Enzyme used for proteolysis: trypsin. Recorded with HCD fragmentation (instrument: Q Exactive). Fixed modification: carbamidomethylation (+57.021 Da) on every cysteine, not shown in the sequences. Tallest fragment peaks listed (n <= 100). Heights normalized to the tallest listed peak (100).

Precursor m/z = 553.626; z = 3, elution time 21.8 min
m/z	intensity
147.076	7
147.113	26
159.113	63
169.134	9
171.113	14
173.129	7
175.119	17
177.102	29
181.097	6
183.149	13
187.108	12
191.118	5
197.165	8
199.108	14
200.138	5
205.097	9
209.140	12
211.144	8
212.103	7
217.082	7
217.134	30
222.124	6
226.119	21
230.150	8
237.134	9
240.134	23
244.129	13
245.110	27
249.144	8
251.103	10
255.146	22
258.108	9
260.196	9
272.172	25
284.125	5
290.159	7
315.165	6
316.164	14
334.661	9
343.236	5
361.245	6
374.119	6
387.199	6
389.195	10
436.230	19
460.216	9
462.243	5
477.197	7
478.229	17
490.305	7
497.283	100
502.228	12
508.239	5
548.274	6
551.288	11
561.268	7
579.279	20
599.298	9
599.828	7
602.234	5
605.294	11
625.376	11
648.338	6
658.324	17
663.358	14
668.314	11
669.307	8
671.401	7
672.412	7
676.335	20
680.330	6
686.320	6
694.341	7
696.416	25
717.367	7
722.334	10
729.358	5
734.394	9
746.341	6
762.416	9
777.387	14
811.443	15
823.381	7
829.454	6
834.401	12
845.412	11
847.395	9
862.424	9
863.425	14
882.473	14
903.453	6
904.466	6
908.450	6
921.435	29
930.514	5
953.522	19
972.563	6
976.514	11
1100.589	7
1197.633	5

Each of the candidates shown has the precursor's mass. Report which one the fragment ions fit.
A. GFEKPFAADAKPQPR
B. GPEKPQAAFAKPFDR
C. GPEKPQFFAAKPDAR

Best fit: A
Matched fragment ions of the b and y series: 17 for A, 2 for B and 3 for C.

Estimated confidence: confident
Peak annotations: 175.119 -> y1 | 177.102 -> a2 | 205.097 -> b2 | 249.144 -> y4(2+) | 255.146 -> y2-NH3 | 258.108 -> internal AAD | 272.172 -> y2 | 315.165 -> internal DAK | 316.164 -> internal PFA | 387.199 -> internal PFAA | 389.195 -> b7(2+) | 462.243 -> b4 | 497.283 -> y4 | 502.228 -> internal PFAAD | 625.376 -> y5 | 663.358 -> y12(2+) | 694.341 -> b13(2+) | 696.416 -> y6 | 777.387 -> b7 | 811.443 -> y7 | 882.473 -> y8 | 953.522 -> y9 | 1100.589 -> y10 | 1197.633 -> y11